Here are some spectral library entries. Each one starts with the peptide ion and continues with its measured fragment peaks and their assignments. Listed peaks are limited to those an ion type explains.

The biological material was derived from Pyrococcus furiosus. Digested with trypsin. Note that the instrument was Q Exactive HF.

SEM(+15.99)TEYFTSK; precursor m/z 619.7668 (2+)
129.102[2331] "y1-H2O";
130.087[1342] "y1-NH3";
147.113[1452] "y1";
189.088[10000] "a2";
217.081[5241] "b2";
234.145[3282] "y2";
335.190[2833] "y3";
482.256[3077] "y4";
645.324[3908] "y5";
875.409[1641] "y7"
Certainty: very high

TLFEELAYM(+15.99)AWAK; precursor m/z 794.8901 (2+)
120.081[5093] "Imm-F";
130.087[435] "y1-NH3";
147.112[617] "y1";
187.144[10000] "a2";
215.139[4531] "b2";
218.148[699] "y2";
249.122[1923] "internal FE-CO";
277.117[2937] "internal FE";
404.230[1128] "y3";
475.261[883] "y4";
721.366[906] "y6-CH4SO";
786.376[867] "prec-NH3²⁺";
856.407[766] "y7"
Certainty: very high

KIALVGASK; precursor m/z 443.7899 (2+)
129.103[10000] "y1-H2O";
130.086[297] "y1-NH3";
147.113[641] "y1";
214.192[312] "a2";
216.135[485] "y2-H2O";
234.144[1884] "y2";
298.213[247] "internal IAL";
305.181[364] "y3";
362.203[2339] "y4";
461.273[1597] "y5";
574.366[589] "y6";
645.394[3948] "y7";
758.471[1747] "y8"
Certainty: very high

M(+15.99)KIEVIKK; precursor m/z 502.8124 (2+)
129.102[10000] "y1-H2O";
130.086[2040] "y1-NH3";
147.112[2939] "y1";
212.139[1648] "b2-CH4SO";
257.196[481] "y2-H2O";
275.208[1497] "y2";
276.138[1105] "b2";
325.223[373] "b3-CH4SO";
342.201[1400] "internal IEV";
388.291[293] "y3";
389.220[397] "b3";
470.812[1138] "prec-CH4SO²⁺";
487.356[303] "y4";
553.330[341] "b5-CH4SO";
616.403[1237] "y5";
617.330[457] "b5";
729.485[1986] "y6"
Certainty: very high